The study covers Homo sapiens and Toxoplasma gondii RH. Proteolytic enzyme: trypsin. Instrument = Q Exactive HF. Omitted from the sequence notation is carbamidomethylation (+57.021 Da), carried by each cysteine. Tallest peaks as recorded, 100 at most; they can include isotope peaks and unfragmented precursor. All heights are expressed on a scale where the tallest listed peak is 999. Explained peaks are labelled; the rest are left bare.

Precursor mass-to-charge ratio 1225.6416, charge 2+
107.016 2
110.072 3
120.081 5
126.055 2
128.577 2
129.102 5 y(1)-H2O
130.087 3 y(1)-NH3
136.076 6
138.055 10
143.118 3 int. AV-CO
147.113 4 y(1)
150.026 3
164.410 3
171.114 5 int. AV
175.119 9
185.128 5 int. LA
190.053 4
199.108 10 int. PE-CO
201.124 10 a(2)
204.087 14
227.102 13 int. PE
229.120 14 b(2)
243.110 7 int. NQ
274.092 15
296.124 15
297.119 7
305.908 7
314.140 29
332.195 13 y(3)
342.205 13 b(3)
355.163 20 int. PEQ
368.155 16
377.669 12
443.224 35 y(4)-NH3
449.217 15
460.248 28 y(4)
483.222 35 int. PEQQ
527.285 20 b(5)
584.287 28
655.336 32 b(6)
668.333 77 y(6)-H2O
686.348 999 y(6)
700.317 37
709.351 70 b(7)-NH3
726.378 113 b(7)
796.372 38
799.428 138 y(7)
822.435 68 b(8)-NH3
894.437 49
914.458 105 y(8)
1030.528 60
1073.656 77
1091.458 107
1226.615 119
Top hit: DILANQALLAAVDDIDIPEQQGK
Match confidence: 90%
Modified residues: none
Formula: C106H176N28O38
Theoretical neutral mass: 2449.2700 Da
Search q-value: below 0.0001
Measured neutral mass: 2449.269 Da